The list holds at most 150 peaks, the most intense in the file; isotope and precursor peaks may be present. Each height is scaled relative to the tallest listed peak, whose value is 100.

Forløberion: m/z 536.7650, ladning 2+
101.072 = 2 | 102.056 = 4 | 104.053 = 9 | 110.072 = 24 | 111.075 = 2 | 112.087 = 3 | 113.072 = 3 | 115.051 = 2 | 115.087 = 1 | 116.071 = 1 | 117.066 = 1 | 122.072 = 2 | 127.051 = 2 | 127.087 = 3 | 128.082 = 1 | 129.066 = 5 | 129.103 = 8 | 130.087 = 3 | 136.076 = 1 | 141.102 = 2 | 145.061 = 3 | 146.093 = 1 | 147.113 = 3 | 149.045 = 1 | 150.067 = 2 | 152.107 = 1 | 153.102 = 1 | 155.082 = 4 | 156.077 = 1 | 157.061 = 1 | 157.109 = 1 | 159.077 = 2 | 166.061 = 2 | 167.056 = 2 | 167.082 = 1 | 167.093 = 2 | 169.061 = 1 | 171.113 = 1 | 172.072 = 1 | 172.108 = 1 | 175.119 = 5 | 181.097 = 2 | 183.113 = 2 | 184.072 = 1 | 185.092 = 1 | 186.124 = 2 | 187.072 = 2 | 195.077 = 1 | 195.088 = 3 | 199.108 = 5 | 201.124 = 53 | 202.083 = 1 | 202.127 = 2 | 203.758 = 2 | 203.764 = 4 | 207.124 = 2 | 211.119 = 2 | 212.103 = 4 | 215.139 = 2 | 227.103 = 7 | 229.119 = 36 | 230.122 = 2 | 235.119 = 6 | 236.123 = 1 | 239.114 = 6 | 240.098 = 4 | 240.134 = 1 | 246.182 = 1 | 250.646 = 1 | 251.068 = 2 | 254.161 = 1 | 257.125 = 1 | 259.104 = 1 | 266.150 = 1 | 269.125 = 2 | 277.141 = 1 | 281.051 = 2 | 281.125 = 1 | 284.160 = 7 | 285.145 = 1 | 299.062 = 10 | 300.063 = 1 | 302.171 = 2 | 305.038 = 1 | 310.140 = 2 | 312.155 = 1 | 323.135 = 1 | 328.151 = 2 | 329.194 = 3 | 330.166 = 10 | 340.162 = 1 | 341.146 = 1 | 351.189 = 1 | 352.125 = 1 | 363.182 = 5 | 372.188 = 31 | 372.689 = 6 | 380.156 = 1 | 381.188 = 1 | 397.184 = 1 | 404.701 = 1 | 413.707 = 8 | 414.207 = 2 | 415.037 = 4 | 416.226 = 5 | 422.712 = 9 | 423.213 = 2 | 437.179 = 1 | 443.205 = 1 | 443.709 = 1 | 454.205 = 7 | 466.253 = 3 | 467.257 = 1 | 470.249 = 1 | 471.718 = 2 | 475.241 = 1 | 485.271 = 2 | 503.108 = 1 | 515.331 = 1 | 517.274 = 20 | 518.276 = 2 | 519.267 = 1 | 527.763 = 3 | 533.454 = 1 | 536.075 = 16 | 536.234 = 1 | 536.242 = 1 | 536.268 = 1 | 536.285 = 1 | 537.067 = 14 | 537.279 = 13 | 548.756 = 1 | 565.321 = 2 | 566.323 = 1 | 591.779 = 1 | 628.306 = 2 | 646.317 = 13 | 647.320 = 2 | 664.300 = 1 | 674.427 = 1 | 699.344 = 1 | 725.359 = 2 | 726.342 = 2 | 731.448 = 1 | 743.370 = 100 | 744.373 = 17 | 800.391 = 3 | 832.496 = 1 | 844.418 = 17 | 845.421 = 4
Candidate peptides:
1) DLTPETSGPR, 90%
Chemical formula: C44H73N13O18
Calculated mass: 1071.5197 Da
Precursor mass error: -3.9 ppm
Share of listed intensity explained: 60%
Bond coverage: 7 of 9
Precursor neutral mass: 1071.515 Da
Peak identities:
102.056 → imm. E
112.087 → imm. R-17
117.066 → SG-28 internal
127.051 → SG-18 internal
127.087 → GP-28 internal
145.061 → SG internal
155.082 → GP internal
157.109 → y1-18
171.113 → TP-28 internal
175.119 → y1
181.097 → TP-18 internal
199.108 → TP internal
201.124 → a2
202.127 → a2 iso1
215.139 → LT internal
227.103 → PE internal
229.119 → b2
230.122 → b2 iso1
254.161 → y2-18
302.171 → a3
310.140 → TPE-18 internal
312.155 → b3-18
328.151 → TPE internal
329.194 → y3
330.166 → b3
363.182 → y7-18^2+
372.188 → y7^2+
372.689 → y7^2+ iso1
413.707 → y8-18^2+
414.207 → y8-18^2+ iso1
416.226 → y4
422.712 → y8^2+
423.213 → y8^2+ iso1
470.249 → y9-18^2+
517.274 → y5
518.276 → y5 iso1
527.763 → precursor-18^2+
628.306 → y6-18
646.317 → y6
647.320 → y6 iso1
725.359 → y7-18
743.370 → y7
744.373 → y7 iso1
844.418 → y8
845.421 → y8 iso1

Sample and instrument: The origin of the sample is Homo sapiens. Sample details: strain: U2OS; material: cells; method: Q Exactive HF. Enzymatic digestion was performed using trypsin. Fragmentation used: HCD.